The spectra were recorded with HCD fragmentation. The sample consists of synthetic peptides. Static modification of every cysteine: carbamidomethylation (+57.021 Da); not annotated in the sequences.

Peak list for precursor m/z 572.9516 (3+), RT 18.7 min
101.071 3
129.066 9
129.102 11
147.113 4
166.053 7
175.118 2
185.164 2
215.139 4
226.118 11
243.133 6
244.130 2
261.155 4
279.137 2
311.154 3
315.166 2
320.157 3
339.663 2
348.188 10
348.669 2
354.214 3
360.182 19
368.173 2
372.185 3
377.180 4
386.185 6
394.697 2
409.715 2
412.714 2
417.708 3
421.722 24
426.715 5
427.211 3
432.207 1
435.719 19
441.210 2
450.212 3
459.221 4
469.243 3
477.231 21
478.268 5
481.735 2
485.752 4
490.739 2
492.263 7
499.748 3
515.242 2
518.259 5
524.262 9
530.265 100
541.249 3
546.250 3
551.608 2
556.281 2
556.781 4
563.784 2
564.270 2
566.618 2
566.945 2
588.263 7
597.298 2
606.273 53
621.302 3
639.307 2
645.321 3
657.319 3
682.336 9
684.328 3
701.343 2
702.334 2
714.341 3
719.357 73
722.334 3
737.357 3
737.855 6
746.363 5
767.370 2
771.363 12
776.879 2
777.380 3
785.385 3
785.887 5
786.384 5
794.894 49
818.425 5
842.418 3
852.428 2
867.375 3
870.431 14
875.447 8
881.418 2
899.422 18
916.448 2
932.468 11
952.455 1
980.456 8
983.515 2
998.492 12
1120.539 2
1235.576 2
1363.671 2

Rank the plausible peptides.
GAPQKDSTGGVLEESNK
Conf.: 99%

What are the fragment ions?
147.11 = y1, 261.16 = y2, 348.19 = y3, 477.23 = y4, 606.27 = y5, 719.36 = y6, 360.18 = y6++, 818.43 = y7, 409.72 = y7++, 875.45 = y8, 932.47 = y9, 1120.54 = y11, 1235.58 = y12, 1363.67 = y13, 682.34 = y13++, 746.36 = y14++, 794.89 = y15++, 530.27 = y15+++, 129.07 = b2, 226.12 = b3, 597.30 = b6, 684.33 = b7, 785.39 = b8, 899.42 = b10, 450.21 = b10++, 998.49 = b11, 499.75 = b11++, 129.10 = y1-H2O, 244.13 = y2-NH3, 459.22 = y4-H2O, 588.26 = y5-H2O, 701.34 = y6-H2O, 702.33 = y6-NH3, 737.36 = y14-H2O++, 737.86 = y14-NH3++, 785.89 = y15-H2O++, 786.38 = y15-NH3++, 767.37 = b8-H2O, 881.42 = b10-H2O, 441.21 = b10-H2O++, 490.74 = b11-H2O++, 101.07 = a2, 566.95 = parent-H2O+++, 215.14 = internal-LE-CO, 243.13 = internal-LE, 315.17 = internal-TGGV, 354.21 = internal-PQK, 372.19 = internal-QKD, 432.21 = internal-KDST, 469.24 = internal-PQKD, 657.32 = internal-PQKDST